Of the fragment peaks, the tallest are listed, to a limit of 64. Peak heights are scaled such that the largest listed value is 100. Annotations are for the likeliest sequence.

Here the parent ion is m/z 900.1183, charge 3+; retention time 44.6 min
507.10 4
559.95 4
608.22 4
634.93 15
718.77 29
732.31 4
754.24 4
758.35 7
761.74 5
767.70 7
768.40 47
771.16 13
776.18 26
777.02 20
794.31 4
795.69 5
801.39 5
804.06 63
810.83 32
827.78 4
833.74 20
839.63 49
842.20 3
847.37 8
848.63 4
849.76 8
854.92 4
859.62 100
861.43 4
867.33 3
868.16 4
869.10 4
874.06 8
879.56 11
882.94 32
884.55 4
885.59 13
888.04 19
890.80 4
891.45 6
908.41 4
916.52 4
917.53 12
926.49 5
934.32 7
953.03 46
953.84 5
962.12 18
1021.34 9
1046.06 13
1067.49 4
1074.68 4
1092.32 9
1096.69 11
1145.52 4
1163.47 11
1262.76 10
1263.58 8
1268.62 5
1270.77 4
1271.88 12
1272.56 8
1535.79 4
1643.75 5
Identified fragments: 507.10 (y4) | 608.22 (y5) | 634.93 (b9^2) | 718.77 (b11^2) | 758.35 (y7-H2O) | 768.40 (b12^2) | 776.18 (y7) | 804.06 (b13^2) | 810.83 (b22^3) | 839.63 (b14^2) | 847.37 (y8) | 882.94 (b15^2) | 884.55 (y18^2) | 917.53 (b16-H2O^2) | 926.49 (b16^2) | 934.32 (y9) | 953.03 (b17-H2O^2) | 962.12 (b17^2) | 1021.34 (y10) | 1046.06 (b19^2) | 1092.32 (y11) | 1096.69 (b20^2) | 1163.47 (y12) | 1268.62 (b9) | 1535.79 (b12)
Candidate sequences:
- [TMTpro]-SRPQASSYSPAVAASSAPATHTSY | strong
Elemental formula: C110[13C]7H181N31[15N]2O40
Theoretical neutral mass: 2697.3319 Da
Precursor mass error: +0.4 ppm
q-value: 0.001
Protein: Isoform 2 of LIM domain-binding protein 3 (LDB3, O75112-2)
Residues: 251-274
Species: Homo sapiens
Measured neutral mass: 2697.333 Da
Stretches of unproven order: S1-S6, S7-S9, P10-A11, P18-A19, H21-T22, S23-Y24

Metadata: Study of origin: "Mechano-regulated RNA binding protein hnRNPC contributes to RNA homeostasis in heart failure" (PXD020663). Sample from Homo sapiens. Peptides were produced with trypsin as the protease. MS/MS on Orbitrap Fusion Lumos, fragmentation by CID. The fragment scans are low resolution (about ±0.5 m/z).